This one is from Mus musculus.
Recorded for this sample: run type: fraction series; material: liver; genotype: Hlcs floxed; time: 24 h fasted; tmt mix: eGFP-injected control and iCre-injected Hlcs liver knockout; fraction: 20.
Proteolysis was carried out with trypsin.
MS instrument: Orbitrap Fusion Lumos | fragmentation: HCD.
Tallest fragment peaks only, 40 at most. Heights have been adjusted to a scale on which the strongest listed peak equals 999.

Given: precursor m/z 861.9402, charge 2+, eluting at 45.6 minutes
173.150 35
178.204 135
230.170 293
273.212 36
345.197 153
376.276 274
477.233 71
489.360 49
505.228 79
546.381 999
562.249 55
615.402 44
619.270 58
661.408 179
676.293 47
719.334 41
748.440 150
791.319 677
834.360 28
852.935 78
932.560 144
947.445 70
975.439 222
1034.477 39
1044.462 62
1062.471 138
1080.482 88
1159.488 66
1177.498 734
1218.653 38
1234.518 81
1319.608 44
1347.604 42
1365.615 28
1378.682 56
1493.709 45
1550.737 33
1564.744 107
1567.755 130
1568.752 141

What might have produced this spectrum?
(tmt)-DC(cam)GGGDALSN(deam)GIK(tmt)
Confidence: confident
Alternative assignments: nothing close

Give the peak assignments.
230.170 tag ion, 345.197 b1, 376.276 y1, 477.233 a2, 489.360 y2, 505.228 b2, 546.381 y3, 562.249 b3, 619.270 b4, 661.408 y4, 676.293 b5, 748.440 y5, 791.319 b6, 852.935 precursor-H2O^2, 932.560 y7, 947.445 a8, 975.439 b8, 1034.477 a9, 1044.462 b9-H2O, 1062.471 b9, 1159.488 b10-H2O, 1177.498 b10, 1218.653 y11, 1234.518 b11, 1319.608 a12, 1347.604 b12, 1378.682 y12

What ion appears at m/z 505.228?
m/z 505.228: b2, the first 2 residues (DC), charge 1+.

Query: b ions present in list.
b1, b2, b3, b4, b5, b6, b8, b9, b10, b11 and b12.

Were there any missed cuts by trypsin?
No site was missed.